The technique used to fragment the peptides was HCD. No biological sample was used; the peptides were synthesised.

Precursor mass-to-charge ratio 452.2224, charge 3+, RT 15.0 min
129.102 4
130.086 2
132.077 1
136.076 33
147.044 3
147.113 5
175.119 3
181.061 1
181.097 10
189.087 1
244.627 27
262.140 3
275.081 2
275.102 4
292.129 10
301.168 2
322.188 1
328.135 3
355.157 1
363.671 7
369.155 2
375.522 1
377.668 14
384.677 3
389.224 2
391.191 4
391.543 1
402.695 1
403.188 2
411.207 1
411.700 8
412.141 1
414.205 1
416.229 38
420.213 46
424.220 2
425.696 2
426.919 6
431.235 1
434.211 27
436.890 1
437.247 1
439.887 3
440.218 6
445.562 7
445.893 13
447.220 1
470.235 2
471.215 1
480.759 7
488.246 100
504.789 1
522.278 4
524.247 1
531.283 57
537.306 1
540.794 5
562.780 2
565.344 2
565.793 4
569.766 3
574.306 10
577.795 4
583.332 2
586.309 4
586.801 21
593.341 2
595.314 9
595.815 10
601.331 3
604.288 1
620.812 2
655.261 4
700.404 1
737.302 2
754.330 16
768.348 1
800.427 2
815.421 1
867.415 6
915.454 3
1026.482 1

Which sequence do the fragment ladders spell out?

Precursor (3+) at m/z 452.2224: neutral mass 1353.645 Da.

y ions in order from the C-terminus, measured from water plus a proton (19.018):
y1 175.119: +156.101 = R
y3 391.191: +216.072 = a gap that may be D + T, or E + S (this step gives no order)
y4 488.246: +97.055 = P
y5 601.331: +113.085 = L/I
y6 700.404: +99.073 = V
y7 815.421: +115.017 = D
From: last y ion; to: whole peptide (MH+); difference: 539.23 = an open gap

With a proton (1.007) as the starting point, the b ladder from the N-terminus reads:
b2 275.081: +274.074 = a gap that may be C(+57.02) + N (this step gives no order)
b3 412.141: +137.060 = H
b5 655.261: +243.120 = a gap that may be D + K, or G + W, or R + S (this step gives no order)
b6 754.330: +99.069 = V
b7 867.415: +113.085 = L/I

Across the two ladders, b 412.141 to the complement of y 815.421: 128.10 = K

Together the steps give [274.074]HKDVLP[216.072]R, with each open stretch written as its mass. Mass does not tell L from I, so L stands for either.

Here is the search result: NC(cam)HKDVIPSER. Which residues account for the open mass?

NC(cam) weighs 274.074, for the gap of 274.074.
SE weighs 216.075, for the gap of 216.072.
The peptide's calculated mass is 1353.646 Da.

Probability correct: 99%
Fragment assignments: 175.119 (y1), 244.627 (y4 2+), 275.081 (b2), 301.168 (y5 2+), 328.135 (b5 2+), 369.155 (b6-NH3 2+), 377.668 (b6 2+), 391.191 (y3), 412.141 (b3), 414.205 (y10 3+), 425.696 (b7-NH3 2+), 434.211 (b7 2+), 470.235 (y4-H2O), 471.215 (y4-NH3), 488.246 (y4), 540.794 (y9 2+), 601.331 (y5), 620.812 (y10 2+), 655.261 (b5), 700.404 (y6), 737.302 (b6-NH3), 754.330 (b6), 815.421 (y7), 867.415 (b7)